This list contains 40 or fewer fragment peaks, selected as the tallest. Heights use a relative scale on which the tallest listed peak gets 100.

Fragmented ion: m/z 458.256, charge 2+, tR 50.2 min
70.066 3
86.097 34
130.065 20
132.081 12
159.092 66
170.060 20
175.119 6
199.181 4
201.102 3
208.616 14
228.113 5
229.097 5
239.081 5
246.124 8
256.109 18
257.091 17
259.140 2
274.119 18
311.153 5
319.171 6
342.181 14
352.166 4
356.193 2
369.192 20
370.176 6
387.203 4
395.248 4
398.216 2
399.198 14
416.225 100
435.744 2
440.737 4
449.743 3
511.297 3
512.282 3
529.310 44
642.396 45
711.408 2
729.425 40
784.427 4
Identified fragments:
175.119	y(1)
319.171	y(3)
416.225	y(4)
208.616	y(4)++
529.310	y(5)
642.396	y(6)
729.425	y(7)
274.119	b(2)
387.203	b(3)
398.216	y(4)-H2O
399.198	y(4)-NH3
511.297	y(5)-H2O
512.282	y(5)-NH3
711.408	y(7)-H2O
256.109	b(2)-H2O
369.192	b(3)-H2O
246.124	a(2)
449.743	precursor-NH3++
70.066	immonium P
86.097	immonium L/I
159.092	immonium W
Likeliest peptide: WSILPGSR
Match probability: 99%
Modifications: none
Calculated mass: 914.4974 Da
Matched intensity: 77%
Cleavages seen: 6 of 7
Source protein: Methyltransferase domain-containing protein (SMACR_09004, A0A8S8ZZT5)
Protein positions: 47-54
Organism: Sordaria macrospora
Residues the ladder does not order: G6-S7

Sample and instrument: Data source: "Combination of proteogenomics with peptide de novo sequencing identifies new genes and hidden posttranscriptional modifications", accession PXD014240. Sample: Sordaria macrospora. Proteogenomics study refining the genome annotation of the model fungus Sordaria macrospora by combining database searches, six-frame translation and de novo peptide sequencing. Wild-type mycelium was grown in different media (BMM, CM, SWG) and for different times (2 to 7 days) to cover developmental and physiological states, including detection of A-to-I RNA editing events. Recorded for this sample: strain: R19027 (wild type); genotype: wild type; genome: PRJNA391581; material: mycelium; time: 7 days; medium: BMM liquid medium; method: trypsin digestion, pH 8. Cleaved with trypsin.